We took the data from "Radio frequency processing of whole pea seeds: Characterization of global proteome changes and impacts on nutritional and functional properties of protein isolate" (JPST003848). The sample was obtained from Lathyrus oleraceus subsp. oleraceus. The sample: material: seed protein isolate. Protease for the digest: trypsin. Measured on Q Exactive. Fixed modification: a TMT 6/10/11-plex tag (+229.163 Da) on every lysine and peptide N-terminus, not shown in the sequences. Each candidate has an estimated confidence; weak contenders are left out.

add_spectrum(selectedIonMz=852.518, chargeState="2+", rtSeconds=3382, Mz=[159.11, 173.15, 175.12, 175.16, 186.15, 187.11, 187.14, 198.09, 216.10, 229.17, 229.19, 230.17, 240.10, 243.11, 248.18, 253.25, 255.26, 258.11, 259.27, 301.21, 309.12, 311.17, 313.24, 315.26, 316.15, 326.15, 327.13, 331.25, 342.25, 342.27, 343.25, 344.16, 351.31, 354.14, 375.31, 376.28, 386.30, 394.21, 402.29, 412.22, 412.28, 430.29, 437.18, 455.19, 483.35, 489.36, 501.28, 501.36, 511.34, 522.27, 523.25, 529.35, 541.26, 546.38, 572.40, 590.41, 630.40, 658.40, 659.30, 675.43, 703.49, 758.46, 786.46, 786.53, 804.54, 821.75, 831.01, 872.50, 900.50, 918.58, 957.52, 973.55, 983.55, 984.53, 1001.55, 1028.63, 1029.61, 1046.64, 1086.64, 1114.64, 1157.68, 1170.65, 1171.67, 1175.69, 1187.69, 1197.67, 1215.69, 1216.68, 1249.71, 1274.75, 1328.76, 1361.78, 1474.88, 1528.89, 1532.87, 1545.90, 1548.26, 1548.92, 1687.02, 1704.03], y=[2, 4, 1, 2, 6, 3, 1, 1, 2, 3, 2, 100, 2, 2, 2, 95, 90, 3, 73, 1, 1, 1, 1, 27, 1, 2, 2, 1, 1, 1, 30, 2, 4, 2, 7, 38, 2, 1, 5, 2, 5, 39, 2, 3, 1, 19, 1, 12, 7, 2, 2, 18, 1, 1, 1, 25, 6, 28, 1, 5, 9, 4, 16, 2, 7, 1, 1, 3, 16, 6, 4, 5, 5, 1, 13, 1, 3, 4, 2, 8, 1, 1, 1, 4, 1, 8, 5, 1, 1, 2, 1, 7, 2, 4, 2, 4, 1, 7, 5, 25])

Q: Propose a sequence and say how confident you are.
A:
- ISVEQNTLTIK	0.99

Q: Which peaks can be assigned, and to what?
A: 159.11 (internal SV-CO) | 187.11 (internal SV) | 198.09 (internal NT-H2O) | 216.10 (internal NT) | 230.17 (intact tag) | 240.10 (internal EQ-H2O) | 243.11 (internal QN) | 258.11 (internal EQ) | 315.26 (a1+) | 316.15 (internal SVE) | 326.15 (internal QNT-H2O) | 343.25 (b1+) | 344.16 (internal QNT) | 376.28 (y1+) | 402.29 (a2+) | 412.28 (b2-H2O+) | 430.29 (b2+) | 489.36 (y2+) | 501.36 (a3+) | 511.34 (b3-H2O+) | 529.35 (b3+) | 572.40 (y3-H2O+) | 590.41 (y3+) | 630.40 (a4+) | 658.40 (b4+) | 703.49 (y4+) | 758.46 (a5+) | 786.46 (b5+) | 786.53 (y5-H2O+) | 804.54 (y5+) | 872.50 (a6+) | 900.50 (b6+) | 918.58 (y6+) | 973.55 (a7+) | 983.55 (b7-H2O+) | 1001.55 (b7+) | 1028.63 (y7-H2O+) | 1029.61 (y7-NH3+) | 1046.64 (y7+) | 1086.64 (a8+) | 1114.64 (b8+) | 1157.68 (y8-H2O+) | 1175.69 (y8+) | 1187.69 (a9+) | 1197.67 (b9-H2O+) | 1215.69 (b9+) | 1274.75 (y9+) | 1328.76 (b10+) | 1361.78 (y10+) | 1704.03 (precursor+)

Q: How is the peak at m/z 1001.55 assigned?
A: m/z 1001.55 corresponds to b7+, i.e. the first 7 residues (ISVEQNT), charge 1+.

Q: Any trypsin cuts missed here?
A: Missed sites: 0.